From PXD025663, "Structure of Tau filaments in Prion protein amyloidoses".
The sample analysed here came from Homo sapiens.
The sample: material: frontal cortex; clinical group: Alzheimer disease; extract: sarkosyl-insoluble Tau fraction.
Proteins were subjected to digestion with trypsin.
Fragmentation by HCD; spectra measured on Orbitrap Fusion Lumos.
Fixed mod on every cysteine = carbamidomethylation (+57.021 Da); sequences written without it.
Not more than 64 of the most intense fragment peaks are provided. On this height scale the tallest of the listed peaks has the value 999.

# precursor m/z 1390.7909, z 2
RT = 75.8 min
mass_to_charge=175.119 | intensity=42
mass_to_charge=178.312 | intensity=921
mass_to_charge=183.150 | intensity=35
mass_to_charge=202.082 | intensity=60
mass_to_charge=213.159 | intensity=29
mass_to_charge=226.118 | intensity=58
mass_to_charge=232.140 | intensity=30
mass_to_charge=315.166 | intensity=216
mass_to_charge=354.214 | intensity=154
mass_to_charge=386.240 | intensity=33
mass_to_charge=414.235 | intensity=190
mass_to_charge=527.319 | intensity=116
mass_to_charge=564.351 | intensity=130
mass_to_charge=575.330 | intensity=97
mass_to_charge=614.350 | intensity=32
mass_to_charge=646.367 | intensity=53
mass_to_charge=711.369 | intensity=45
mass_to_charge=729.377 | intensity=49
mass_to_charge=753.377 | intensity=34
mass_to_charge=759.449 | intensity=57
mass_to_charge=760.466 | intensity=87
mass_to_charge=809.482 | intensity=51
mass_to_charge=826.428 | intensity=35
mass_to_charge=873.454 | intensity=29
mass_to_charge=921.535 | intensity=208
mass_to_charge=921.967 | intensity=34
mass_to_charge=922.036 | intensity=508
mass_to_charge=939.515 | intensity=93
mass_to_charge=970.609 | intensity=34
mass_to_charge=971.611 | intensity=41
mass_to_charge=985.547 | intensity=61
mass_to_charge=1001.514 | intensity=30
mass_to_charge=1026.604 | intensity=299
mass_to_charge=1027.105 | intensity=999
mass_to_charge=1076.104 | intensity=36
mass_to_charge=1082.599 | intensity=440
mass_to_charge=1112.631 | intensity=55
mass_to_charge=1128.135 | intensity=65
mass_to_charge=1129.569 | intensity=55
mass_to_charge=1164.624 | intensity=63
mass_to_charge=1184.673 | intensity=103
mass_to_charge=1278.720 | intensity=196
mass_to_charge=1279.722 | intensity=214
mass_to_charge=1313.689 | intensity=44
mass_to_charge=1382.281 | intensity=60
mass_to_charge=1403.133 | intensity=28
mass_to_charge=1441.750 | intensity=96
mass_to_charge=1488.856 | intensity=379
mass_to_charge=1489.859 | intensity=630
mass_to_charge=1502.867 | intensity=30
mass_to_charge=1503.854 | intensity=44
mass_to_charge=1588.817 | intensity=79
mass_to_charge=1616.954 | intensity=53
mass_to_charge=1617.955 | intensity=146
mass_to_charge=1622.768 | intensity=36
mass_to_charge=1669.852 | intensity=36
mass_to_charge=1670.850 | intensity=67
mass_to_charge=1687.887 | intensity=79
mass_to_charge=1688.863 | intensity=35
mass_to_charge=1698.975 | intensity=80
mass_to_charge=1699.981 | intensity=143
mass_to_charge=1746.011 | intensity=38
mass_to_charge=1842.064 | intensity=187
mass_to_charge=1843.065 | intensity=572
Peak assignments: 175.12 = y1; 202.08 = b2; 226.12 = internal PGA; 232.14 = y2; 315.17 = b3; 354.21 = internal PGAK; 386.24 = a4; 414.24 = b4; 527.32 = b5; 564.35 = internal PIPGAK; 575.33 = y5; 614.35 = b6; 646.37 = y6; 711.37 = b7-18; 729.38 = b7; 759.45 = y7; 826.43 = b8; 921.54 = y18(2+); 939.52 = b9; 985.55 = y9; 1026.60 = y20(2+); 1082.60 = y10; 1164.62 = b12; 1278.72 = y12; 1279.72 = y12 13C; 1382.28 = prec-17(2+); 1488.86 = y14; 1489.86 = y14 13C; 1502.87 = b15; 1616.95 = y15; 1698.98 = b17; 1699.98 = b17 13C; 1842.06 = y18
Rank 1: SNLVISDPIPGAKPLPVPPELAPFVGR (confident, 99%)
Mods: none; Calculated mass: 2779.5636 Da; Backbone bonds with an ion: 18 of 26; Protein: BAR/IMD domain-containing adapter protein 2 (BAIAP2, Q9UQB8); Protein's organism: Homo sapiens; Measured neutral mass: 2779.567 Da; Order not fixed by the main ion series: S1-N2, P10-A12, P14-L15, P16-V17, P19-E20, P23-V25